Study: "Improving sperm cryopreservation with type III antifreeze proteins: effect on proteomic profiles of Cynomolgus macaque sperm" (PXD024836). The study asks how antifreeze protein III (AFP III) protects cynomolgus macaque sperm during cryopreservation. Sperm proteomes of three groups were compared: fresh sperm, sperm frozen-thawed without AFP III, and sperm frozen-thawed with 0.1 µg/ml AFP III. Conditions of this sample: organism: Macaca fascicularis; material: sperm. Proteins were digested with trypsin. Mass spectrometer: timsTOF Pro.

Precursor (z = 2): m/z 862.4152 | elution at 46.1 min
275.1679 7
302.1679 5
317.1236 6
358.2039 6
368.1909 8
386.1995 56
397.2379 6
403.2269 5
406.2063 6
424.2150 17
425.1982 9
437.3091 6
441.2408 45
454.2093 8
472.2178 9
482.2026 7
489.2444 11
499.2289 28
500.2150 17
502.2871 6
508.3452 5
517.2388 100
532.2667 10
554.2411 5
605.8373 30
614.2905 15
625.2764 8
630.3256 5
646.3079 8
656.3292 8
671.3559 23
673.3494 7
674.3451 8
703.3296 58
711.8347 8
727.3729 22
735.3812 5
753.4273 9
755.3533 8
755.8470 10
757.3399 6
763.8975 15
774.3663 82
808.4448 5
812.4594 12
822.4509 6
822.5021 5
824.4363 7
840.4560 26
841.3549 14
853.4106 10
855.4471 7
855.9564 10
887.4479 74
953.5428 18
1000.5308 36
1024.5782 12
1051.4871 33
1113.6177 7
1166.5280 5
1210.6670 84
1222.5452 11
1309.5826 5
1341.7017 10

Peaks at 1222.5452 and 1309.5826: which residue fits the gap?
Between the peaks lies a gap of 87.0374, matching serine (S), for which the residue mass is 87.0320.

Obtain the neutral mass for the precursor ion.
That works out to 1722.816 Da: (m/z − 1.00728) × 2.

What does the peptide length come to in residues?
16 amino acid residues.

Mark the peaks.
y3 = 425.1982 | y4 = 554.2411 | y5 = 625.2764 | y7 = 841.3549 | y9 = 1051.4871 | y11 = 1222.5452 | y12 = 1309.5826 | y13++ = 711.8347 | y14++ = 755.3533 | b3 = 302.1679 | b5 = 502.2871 | b7 = 673.3494 | y9-H2O++ = 517.2388 | y13-NH3++ = 703.3296 | b4-H2O = 397.2379 | b7-NH3 = 656.3292 | precursor-H2O++ = 853.4106

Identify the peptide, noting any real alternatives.
TLSLSGNPISEAEDYK, 0.99

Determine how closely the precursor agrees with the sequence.
Against the calculated m/z of 862.4229, the error is -8.9 ppm.